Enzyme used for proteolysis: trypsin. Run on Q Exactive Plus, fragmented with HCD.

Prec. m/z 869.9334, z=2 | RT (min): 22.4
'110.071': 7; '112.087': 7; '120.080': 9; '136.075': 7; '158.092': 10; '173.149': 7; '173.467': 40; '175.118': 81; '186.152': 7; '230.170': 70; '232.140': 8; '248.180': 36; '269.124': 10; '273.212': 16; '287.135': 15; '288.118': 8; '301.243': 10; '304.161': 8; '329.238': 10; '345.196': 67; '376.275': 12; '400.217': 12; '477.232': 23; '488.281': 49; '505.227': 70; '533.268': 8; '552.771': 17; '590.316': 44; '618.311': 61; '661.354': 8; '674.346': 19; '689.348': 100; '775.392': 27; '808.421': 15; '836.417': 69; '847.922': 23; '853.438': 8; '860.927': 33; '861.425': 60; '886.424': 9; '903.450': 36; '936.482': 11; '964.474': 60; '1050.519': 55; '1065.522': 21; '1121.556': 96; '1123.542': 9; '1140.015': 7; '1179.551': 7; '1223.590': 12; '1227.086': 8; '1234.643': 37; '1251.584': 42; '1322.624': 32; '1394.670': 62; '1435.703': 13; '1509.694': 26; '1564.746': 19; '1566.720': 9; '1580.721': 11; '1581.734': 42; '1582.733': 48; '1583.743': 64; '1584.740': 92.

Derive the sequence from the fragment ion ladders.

Precursor m/z 869.9334, charge 2+, neutral mass 1737.852 Da.

The y ions, taken from the C-terminus, build up from water plus a proton (19.018):
y1 175.118: +156.100 = R
y2 304.161: +129.043 = E
y4 488.281: +184.120 = a gap consistent with A + L/I
y? 674.346: +186.065 = a gap consistent with W, or A + D, or E + G
y? 775.392: +101.046 = T
y? 903.450: +128.058 = Q
y? 1050.519: +147.069 = F
y? 1121.556: +71.037 = A
y? 1234.643: +113.087 = L/I
y? 1394.670: +160.027 = C(+57.02)
Interval from the last y ion to the full peptide (MH+): 344.19 = D with the terminal +229.16

For the b series, read from the N-terminus and start from a proton (1.007):
b1 345.196: +344.189 = D with the terminal +229.16
b2 505.227: +160.031 = C(+57.02)
b3 618.311: +113.084 = L/I
b4 689.348: +71.037 = A
b5 836.417: +147.069 = F
b6 964.474: +128.057 = Q
b7 1065.522: +101.048 = T
b? 1251.584: +186.062 = a gap consistent with W, or A + D, or E + G
b? 1322.624: +71.040 = A
b? 1435.703: +113.079 = L/I
b? 1564.746: +129.043 = E
Final b -> MH+ less water: 156.10 = R

That gives (tmt)-DC(cam)LAFQT[186.062 Da]ALER; these steps do not settle the rest. L is written for L/I.

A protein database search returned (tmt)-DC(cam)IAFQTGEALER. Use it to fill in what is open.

- GE: calculated 186.064, observed 186.062
Calculated mass 1737.856 Da; observed 1737.852 Da.

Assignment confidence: 0.99
Fragment ions:
mz,ion
175.118,y1
304.161,y2
488.281,y4
674.346,y6
775.392,y7
903.450,y8
1050.519,y9
1121.556,y10
1234.643,y11
1394.670,y12
345.196,b1
505.227,b2
618.311,b3
689.348,b4
836.417,b5
964.474,b6
1065.522,b7
1251.584,b9
1322.624,b10
1435.703,b11
1564.746,b12
158.092,y1-NH3
287.135,y2-NH3
400.217,y3-NH3
886.424,y8-NH3
552.771,y10-NH3++
477.232,a2
590.316,a3
661.354,a4
808.421,a5
936.482,a6
1223.590,a9
860.927,prec-H2O++
861.425,prec-NH3++
288.118,int(TGE)
112.087,R-NH3 immonium
120.080,F immonium
230.170,intact tag